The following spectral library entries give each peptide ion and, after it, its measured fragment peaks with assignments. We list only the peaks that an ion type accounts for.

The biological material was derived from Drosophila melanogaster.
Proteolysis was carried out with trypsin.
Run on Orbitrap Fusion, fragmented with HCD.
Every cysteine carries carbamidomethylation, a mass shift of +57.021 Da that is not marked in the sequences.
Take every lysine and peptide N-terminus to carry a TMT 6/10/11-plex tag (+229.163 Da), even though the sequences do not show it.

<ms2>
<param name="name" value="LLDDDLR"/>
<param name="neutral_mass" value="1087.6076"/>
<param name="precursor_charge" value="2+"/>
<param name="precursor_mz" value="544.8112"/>
<m_z>112.0869 157.1082 158.0922 175.1188 201.1231 229.1182 230.1696 231.0611 270.1920 271.1761 288.2026 315.2587 343.2538 344.1458 346.0879 386.2032 403.2296 428.3427 456.3382 459.1719 501.2301 518.2565 571.3655 616.2581 633.2837 686.3926 746.3672 783.4080 801.4191</m_z>
<ab>5 2 11 40 3 2 26 2 1 10 100 8 15 1 3 1 9 1 6 3 1 8 15 1 2 19 4 1 45</ab>
<label>"immonium R-NH3" "y1-H2O" "y1-NH3" "y1" "internal LD-CO" "internal LD" "intact tag" "internal DD" "y2-H2O" "y2-NH3" "y2" "a1" "b1" "internal LDD" "internal DDD" "y3-NH3" "y3" "a2" "b2" "internal LDDD" "y4-NH3" "y4" "b3" "y5-NH3" "y5" "b4" "y6" "b5-H2O" "b5"</label>
</ms2>
How sure: fairly high

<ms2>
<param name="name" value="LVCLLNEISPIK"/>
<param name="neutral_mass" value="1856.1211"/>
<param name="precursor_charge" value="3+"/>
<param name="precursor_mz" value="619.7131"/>
<m_z>230.1698 244.0927 293.7081 376.2748 442.3224 489.3593 586.4129 602.3525 673.4442 715.4376 828.5214 942.5690</m_z>
<ab>72 25 24 100 36 46 67 57 72 84 46 38</ab>
<label>"intact tag" "internal NE" "y3(2+)" "y1" "b2" "y2" "y3" "b3" "y4" "b4" "b5" "b6"</label>
</ms2>
How sure: high

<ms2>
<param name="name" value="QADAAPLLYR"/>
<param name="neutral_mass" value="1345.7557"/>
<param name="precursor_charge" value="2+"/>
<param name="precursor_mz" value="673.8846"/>
<m_z>112.0867 136.0755 158.0921 175.1187 183.1490 211.1438 230.1696 249.1593 258.1077 277.1537 321.1552 324.2279 329.1442 330.2330 338.1817 355.1612 358.2284 395.2629 401.2690 429.2632 434.2385 451.2647 544.2928 615.3295 644.3763 658.3719 661.4031 665.3685 686.3664 732.4373 783.4190 803.4762 868.5079 896.5032 918.5031 989.5388 1009.5855</m_z>
<ab>4 35 18 64 10 28 100 9 4 5 18 15 7 18 10 12 29 5 5 8 9 6 45 30 12 9 14 5 85 8 10 80 9 28 15 27 8</ab>
<label>"immonium R-NH3" "immonium Y" "y1-NH3" "y1" "internal PL-CO" "internal PL" "intact tag" "internal LY-CO" "internal ADA" "internal LY" "y2-NH3" "internal PLL" "internal ADAA" "a1" "y2" "internal DAAP" "b1" "internal APLL" "a2" "b2" "y3-NH3" "y3" "b3" "b4" "y5-NH3" "a5" "y5" "p-NH3(2+)" "b5" "y6" "b6" "y7" "a7" "b7" "y8" "y9" "b8"</label>
</ms2>
How sure: high

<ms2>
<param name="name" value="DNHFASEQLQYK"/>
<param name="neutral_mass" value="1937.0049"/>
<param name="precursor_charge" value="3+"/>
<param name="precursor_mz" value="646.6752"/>
<m_z>110.0711 120.0806 136.0753 159.0762 189.0867 191.1177 199.0711 214.1546 217.0812 219.1125 230.1695 240.0975 242.1496 252.1089 258.1074 298.6525 306.1450 327.1288 345.1398 345.1964 359.2489 363.6730 372.1867 376.2749 399.1935 407.7050 431.2447 442.2159 451.2211 459.2394 506.7369 515.7424 539.3384 568.3030 570.7671 578.2899 579.2726 579.7715 596.2982 649.3863 650.3698 667.3965 715.3713 743.3664 780.4809 786.4099 814.4025 873.4415 883.4229 891.5117 901.4352 908.5394 1012.4692 1030.4791 1037.5837 1107.5859 1124.6133 1130.5372 1158.5350 1195.6542</m_z>
<ab>35 96 6 2 3 4 3 2 6 4 33 4 4 3 5 76 2 2 7 10 2 2 52 50 2 39 7 33 21 44 18 16 69 29 4 3 6 21 100 5 25 46 12 21 25 2 15 2 5 6 5 6 3 12 3 2 4 2 5 2</ab>
<label>"immonium H" "immonium F" "immonium Y" "internal AS" "internal SE-CO" "internal FA-CO" "internal SE-H2O" "internal QL-CO" "internal SE" "internal FA" "intact tag" "internal EQ-H2O" "internal QL" "internal NH" "internal EQ" "b3(2+)" "internal FAS" "internal SEQ-H2O" "internal SEQ" "b1" "y1-NH3" "b4-NH3(2+)" "b4(2+)" "y1" "b5-NH3(2+)" "b5(2+)" "a2" "b2-NH3" "b6(2+)" "b2" "b7-H2O(2+)" "b7(2+)" "y2" "a3" "b8-H2O(2+)" "b3-H2O" "b3-NH3" "b8(2+)" "b3" "y3-H2O" "y3-NH3" "y3" "a4" "b4" "y4" "a5" "b5" "a6" "b6-H2O" "y5-NH3" "b6" "y5" "b7-H2O" "b7" "y6" "y7-NH3" "y7" "a8" "b8" "y8"</label>
</ms2>
How sure: high

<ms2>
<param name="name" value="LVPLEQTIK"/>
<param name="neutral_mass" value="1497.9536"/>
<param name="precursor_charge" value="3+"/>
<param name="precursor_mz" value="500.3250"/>
<m_z>183.1488 211.1434 230.1695 315.2591 343.2535 359.2480 376.2750 414.3277 442.3221 489.3592 539.3759 572.4001 590.4079 624.4628 652.4597 701.4405 718.4658 753.5076 781.4997 829.4952</m_z>
<ab>5 3 18 6 29 2 58 8 100 29 6 2 19 12 30 5 5 4 16 4</ab>
<label>"internal PL-CO" "internal PL" "intact tag" "a1" "b1" "y1-NH3" "y1" "a2" "b2" "y2" "b3" "y3-H2O" "y3" "a4" "b4" "y4-NH3" "y4" "a5" "b5" "y5-H2O"</label>
</ms2>
How sure: high